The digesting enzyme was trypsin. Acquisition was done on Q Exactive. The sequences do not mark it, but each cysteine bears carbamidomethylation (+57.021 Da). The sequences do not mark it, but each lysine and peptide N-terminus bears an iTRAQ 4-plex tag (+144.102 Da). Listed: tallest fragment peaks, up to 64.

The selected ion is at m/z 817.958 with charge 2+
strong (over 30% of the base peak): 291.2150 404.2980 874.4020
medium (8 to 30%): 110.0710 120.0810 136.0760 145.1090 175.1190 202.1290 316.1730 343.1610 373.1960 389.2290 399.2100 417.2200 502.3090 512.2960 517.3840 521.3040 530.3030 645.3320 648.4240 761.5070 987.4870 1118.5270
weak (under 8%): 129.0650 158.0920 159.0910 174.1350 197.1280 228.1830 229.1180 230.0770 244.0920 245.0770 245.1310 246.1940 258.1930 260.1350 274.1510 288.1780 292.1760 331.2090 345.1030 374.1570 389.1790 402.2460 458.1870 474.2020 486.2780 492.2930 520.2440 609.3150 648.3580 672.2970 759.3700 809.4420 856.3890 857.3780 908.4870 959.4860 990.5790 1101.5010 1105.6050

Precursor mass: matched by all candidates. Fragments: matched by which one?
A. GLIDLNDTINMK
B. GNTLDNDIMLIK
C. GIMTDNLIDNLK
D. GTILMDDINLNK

B fits best. b and y ions matched to peaks: 2 for A, 16 for B, 3 for C and 2 for D.

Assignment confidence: 0.99
Matched peaks: 291.2150 (y1); 404.2980 (y2); 517.3840 (y3); 648.4240 (y4); 761.5070 (y5); 990.5790 (y7); 1105.6050 (y8); 202.1290 (b1); 316.1730 (b2); 417.2200 (b3); 530.3030 (b4); 645.3320 (b5); 759.3700 (b6); 874.4020 (b7); 987.4870 (b8); 1118.5270 (b9); 399.2100 (b3-18); 512.2960 (b4-18); 856.3890 (b7-18); 857.3780 (b7-17); 1101.5010 (b9-17); 174.1350 (a1); 288.1780 (a2); 389.2290 (a3); 502.3090 (a4); 959.4860 (a8); 809.4420 (precursor-17(2+)); 229.1180 (LD internal); 230.0770 (DN internal); 245.1310 (IM internal); 343.1610 (LDN internal); 345.1030 (DND internal); 458.1870 (LDND internal); 474.2020 (NDIM internal); 145.1090 (intact tag)